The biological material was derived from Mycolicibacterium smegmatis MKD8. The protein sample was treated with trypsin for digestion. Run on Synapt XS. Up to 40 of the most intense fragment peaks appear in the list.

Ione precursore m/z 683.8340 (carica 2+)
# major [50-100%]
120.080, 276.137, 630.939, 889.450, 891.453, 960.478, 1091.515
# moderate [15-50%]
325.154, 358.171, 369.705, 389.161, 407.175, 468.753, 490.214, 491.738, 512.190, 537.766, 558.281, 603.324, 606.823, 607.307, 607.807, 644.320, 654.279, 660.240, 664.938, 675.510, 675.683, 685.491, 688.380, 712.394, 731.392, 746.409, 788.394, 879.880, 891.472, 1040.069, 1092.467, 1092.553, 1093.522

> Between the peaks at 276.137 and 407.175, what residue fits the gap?
The gap equals 131.038 and corresponds to methionine (M), which has a residue mass of 131.040.

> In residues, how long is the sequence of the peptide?
The peptide has 12 residues.

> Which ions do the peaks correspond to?
ion	m/z
imm. F	120.080
b2	276.137
y10	1091.515
y9	960.478
y8	889.450
y5	603.324
y6	731.392
y7	788.394
internal ATGQ	358.171
b3-H2O	389.161
b3	407.175

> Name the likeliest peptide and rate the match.
* FQMATGQLSNNR, confident

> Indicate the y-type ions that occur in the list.
y5, y6, y7, y8, y9 and y10.

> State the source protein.
Large ribosomal subunit protein uL29 (rpmC, A0QSD9), residues 34 to 45.